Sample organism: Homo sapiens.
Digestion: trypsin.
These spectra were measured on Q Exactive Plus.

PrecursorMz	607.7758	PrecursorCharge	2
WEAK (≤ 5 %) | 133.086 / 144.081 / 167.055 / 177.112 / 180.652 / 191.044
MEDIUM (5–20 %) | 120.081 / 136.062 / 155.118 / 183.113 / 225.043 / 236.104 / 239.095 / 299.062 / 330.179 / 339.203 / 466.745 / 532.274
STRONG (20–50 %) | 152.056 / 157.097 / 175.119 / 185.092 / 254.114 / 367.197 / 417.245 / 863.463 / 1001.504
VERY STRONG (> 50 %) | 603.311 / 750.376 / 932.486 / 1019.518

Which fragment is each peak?
m/z 175.119: y1 +R
m/z 417.245: y3 +LE
m/z 532.274: y4 +D
m/z 603.311: y5 +A
m/z 750.376: y6 +F
m/z 863.463: y7 +L
m/z 185.092: b2 +PS
m/z 932.486: y8-H3PO4
m/z 466.745: y8-H3PO4 2+
m/z 1019.518: y9-H3PO4
m/z 254.114: b3-H3PO4
m/z 367.197: b4-H3PO4
m/z 157.097: a2
m/z 120.081: Imm-F

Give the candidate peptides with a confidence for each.
PSS[Phospho]LFADLER, very strong

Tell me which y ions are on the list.
y1, y3, y4, y5, y6 and y7.

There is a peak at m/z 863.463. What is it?
Identity of m/z 863.463: y7 - the last 7 residues (LFADLER), charge 1+.

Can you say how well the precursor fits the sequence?
The computed m/z is 607.7763; the error is therefore -0.8 ppm.

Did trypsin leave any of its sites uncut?
No.